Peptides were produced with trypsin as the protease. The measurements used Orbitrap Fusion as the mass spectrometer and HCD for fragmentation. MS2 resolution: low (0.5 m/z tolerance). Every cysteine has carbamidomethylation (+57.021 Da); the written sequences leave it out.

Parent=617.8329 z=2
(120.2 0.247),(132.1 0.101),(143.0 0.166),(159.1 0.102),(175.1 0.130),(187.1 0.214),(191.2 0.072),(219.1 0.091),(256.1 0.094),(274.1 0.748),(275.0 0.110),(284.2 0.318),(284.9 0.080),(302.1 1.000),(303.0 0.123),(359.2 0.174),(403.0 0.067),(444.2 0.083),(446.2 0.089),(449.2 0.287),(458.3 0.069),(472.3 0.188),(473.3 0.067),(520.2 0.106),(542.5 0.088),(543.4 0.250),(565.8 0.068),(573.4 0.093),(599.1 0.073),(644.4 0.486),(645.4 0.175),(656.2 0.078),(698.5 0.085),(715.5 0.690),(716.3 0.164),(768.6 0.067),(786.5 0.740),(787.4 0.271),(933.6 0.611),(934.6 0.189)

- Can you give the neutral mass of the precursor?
  The m/z less the proton mass (1.00728), all multiplied by 2, is 1233.651 Da.

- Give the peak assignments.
  y1 = 175.1 | y3 = 359.2 | y4 = 472.3 | y5 = 543.4 | y6 = 644.4 | y7 = 715.5 | y8 = 786.5 | y9 = 933.6 | b2 = 302.1 | b3 = 449.2 | b4 = 520.2 | y8-H2O = 768.6 | y9-H2O++ = 458.3 | b2-H2O = 284.2 | a2 = 274.1 | F immonium = 120.2 | W immonium = 159.1 | y4 isotope = 473.3 | y6 isotope = 645.4 | y7 isotope = 716.3 | y8 isotope = 787.4 | y9 isotope = 934.6

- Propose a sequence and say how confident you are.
  DWFAATALALR (firm, 99%)

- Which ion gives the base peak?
  mz=302.1; ion=b2; description=the first 2 residues (DW), charge 1+

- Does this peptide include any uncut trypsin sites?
  Missed cleavages: none.